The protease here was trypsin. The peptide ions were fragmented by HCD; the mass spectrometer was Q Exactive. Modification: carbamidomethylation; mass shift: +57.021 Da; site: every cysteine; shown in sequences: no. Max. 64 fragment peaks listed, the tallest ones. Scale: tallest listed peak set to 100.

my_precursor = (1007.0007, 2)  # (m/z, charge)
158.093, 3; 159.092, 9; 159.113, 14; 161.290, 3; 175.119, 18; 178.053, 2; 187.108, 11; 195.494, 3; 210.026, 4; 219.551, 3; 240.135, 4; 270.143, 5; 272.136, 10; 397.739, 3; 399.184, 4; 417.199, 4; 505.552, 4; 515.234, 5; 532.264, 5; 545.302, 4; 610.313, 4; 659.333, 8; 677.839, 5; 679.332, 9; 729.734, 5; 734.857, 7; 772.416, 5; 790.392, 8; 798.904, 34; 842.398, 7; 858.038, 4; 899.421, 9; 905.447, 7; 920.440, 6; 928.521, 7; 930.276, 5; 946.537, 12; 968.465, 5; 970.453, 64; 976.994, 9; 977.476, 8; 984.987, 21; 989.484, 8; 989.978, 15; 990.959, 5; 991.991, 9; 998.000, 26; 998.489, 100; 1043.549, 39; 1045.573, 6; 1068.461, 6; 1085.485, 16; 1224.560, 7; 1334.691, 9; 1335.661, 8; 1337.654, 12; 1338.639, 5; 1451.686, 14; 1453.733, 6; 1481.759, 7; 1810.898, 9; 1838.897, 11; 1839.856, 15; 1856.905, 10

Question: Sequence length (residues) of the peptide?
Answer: 17 amino acid residues.

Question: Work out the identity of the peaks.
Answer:
m/z 175.119: y1 +R
m/z 532.264: y4 +GWN
m/z 679.332: y5 +F
m/z 842.398: y6 +Y
m/z 899.421: y7 +G
m/z 970.453: y8 +A
m/z 1085.485: y9 +D
m/z 677.839: y11^2 +LR
m/z 734.857: y12^2 +N
m/z 798.904: y13^2 +K
m/z 187.108: b2 +SV
m/z 417.199: b4 +TE
m/z 545.302: b5 +K
m/z 659.333: b6 +N
m/z 772.416: b7 +L
m/z 928.521: b8 +R
m/z 1043.549: b9 +D
m/z 1334.691: b12 +AGY
m/z 1481.759: b13 +F
m/z 1838.897: b16 +GWN
m/z 158.093: y1-17
m/z 272.136: y2-17
m/z 515.234: y4-17
m/z 1068.461: y9-17
m/z 1224.560: y10-17
m/z 1337.654: y11-17
m/z 1451.686: y12-17
m/z 790.392: y13-17^2
m/z 905.447: y15-17^2
m/z 270.143: b3-18
m/z 399.184: b4-18
m/z 159.113: a2
m/z 1810.898: a16
m/z 998.000: parent-18^2
m/z 998.489: parent-17^2
m/z 159.092: Imm-W

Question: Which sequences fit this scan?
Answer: SVTEKNLRDAGYFGWNR, 99%

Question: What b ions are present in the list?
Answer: b2, b4, b5, b6, b7, b8, b9, b12, b13 and b16.

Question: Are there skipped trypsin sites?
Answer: Yes: after K5 and R8 (2 in all).